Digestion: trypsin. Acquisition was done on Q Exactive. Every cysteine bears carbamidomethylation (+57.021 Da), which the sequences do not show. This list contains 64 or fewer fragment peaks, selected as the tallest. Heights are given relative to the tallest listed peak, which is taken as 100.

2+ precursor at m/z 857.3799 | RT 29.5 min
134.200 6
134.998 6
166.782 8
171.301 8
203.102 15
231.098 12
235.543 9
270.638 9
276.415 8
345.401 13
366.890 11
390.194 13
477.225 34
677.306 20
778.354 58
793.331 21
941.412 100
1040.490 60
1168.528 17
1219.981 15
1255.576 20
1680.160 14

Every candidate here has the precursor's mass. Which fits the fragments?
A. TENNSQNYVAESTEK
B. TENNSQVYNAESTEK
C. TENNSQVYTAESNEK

Candidate C. Number of matched b and y ions: 4 for A, 6 for B and 9 for C.

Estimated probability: 99%
Explained peaks: 390.19 (y3), 477.23 (y4), 677.31 (y6), 778.35 (y7), 941.41 (y8), 1040.49 (y9), 1168.53 (y10), 1255.58 (y11), 231.10 (b2), 203.10 (a2)